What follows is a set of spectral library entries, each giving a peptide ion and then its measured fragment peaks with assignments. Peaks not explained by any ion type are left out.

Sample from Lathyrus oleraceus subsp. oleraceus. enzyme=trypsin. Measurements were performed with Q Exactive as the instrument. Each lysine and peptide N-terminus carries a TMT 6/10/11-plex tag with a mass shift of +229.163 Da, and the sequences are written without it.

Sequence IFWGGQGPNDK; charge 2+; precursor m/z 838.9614
120.081  0.02 [F immonium]
230.170  1.00 [cleaved tag]
243.108  0.01 [int(GGQ)]
269.124  0.01 [int(GPN)]
300.129  0.01 [int(GGQG)]
315.259  0.24 [a1]
327.130  0.03 [int(PND)]
343.254  0.35 [b1]
376.275  0.34 [y1]
462.327  0.07 [a2]
490.323  0.25 [b2]
491.299  0.03 [y2]
605.346  0.02 [y3]
648.406  0.07 [a3]
676.404  0.05 [b3]
702.399  0.06 [y4]
733.425  0.07 [b4]
759.420  0.20 [y5]
790.446  0.04 [b5]
890.505  0.03 [a6]
918.506  0.06 [b6]
944.502  0.03 [y7]
975.528  0.04 [b7]
1001.522  0.09 [y8]
1187.608  0.03 [y9]
1334.666  0.05 [y10]
Confidence: 99%

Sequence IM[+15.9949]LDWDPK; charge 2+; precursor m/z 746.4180
230.170  0.61 [cleaved tag]
315.259  0.28 [a1]
343.254  0.16 [b1]
359.249  0.01 [y1-17]
376.276  0.16 [y1]
426.291  0.09 [b2-64]
473.329  1.00 [y2]
490.290  0.04 [b2]
539.375  0.05 [b3-64]
575.379  0.01 [a3]
588.355  0.02 [y3]
654.403  0.25 [b4-64]
718.400  0.04 [b4]
774.435  0.03 [y4]
840.482  0.02 [b5-64]
955.509  0.32 [b6-64]
1019.510  0.02 [b6]
1085.588  0.02 [y7-64]
Confidence: 99%